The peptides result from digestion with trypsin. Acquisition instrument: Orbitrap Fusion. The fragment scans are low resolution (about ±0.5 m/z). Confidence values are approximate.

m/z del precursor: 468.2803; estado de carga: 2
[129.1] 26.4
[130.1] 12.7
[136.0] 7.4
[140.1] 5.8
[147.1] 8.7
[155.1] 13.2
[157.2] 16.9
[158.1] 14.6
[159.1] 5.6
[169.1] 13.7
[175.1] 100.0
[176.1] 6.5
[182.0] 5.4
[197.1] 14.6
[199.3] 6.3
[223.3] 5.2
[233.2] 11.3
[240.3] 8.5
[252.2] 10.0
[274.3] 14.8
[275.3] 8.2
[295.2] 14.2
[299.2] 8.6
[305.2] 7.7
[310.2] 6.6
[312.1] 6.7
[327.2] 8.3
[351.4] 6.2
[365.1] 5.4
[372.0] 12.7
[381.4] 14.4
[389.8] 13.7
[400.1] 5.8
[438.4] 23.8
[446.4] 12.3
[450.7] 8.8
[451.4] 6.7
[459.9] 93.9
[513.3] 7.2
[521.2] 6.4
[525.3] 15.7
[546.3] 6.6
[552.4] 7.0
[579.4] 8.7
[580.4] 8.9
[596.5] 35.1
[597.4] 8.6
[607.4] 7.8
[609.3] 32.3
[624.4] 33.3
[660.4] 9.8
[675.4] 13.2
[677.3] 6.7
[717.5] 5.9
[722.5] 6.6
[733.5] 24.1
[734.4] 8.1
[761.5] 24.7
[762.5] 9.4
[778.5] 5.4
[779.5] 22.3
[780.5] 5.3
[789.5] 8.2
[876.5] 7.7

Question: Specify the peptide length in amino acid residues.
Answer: A total of 8 residues.

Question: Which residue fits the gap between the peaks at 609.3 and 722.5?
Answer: The residue mass of leucine or isoleucine (L/I) is 113.1, which matches the gap of 113.2.

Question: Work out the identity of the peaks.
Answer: y1 175.1, y2 312.1, y5 609.3, y5^2 305.2, y6 722.5, y7 779.5, b3 327.2, b5 525.3, b6 624.4, b7 761.5, y1-H2O 157.2, y2-NH3 295.2, b2-NH3 197.1, b3-NH3 310.2, b6-NH3 607.4, a1 129.1, a3 299.2, a7 733.5, b7^2 or y7-H2O^2 381.4, y7 iso1 780.5

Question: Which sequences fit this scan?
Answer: RGLPTVHR
Reliability: firm, 99%